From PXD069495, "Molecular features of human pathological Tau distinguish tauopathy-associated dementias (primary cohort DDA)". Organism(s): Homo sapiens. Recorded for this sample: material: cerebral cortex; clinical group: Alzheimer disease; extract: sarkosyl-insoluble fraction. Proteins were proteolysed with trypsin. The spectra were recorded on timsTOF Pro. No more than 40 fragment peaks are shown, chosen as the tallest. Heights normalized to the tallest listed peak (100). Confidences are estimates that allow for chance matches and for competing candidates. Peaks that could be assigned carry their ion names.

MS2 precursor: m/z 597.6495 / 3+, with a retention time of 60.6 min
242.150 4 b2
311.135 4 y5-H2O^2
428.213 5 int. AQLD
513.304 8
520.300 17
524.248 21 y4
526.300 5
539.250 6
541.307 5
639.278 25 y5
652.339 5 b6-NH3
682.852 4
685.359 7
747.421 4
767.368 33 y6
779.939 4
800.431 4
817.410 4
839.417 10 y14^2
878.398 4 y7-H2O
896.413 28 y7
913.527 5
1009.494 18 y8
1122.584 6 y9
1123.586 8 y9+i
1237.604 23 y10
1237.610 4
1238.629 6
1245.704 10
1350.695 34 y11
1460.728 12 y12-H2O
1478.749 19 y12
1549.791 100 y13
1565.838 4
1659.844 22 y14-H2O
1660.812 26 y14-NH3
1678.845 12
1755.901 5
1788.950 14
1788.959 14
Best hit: LQAQLDLIEKDYADR [0.99]
Calculated monoisotopic mass: 1789.9210 Da
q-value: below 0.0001
Protein match: Fructosamine-3-kinase (FN3K, Q9H479)
Taxon: Homo sapiens
Observed mass: 1789.927 Da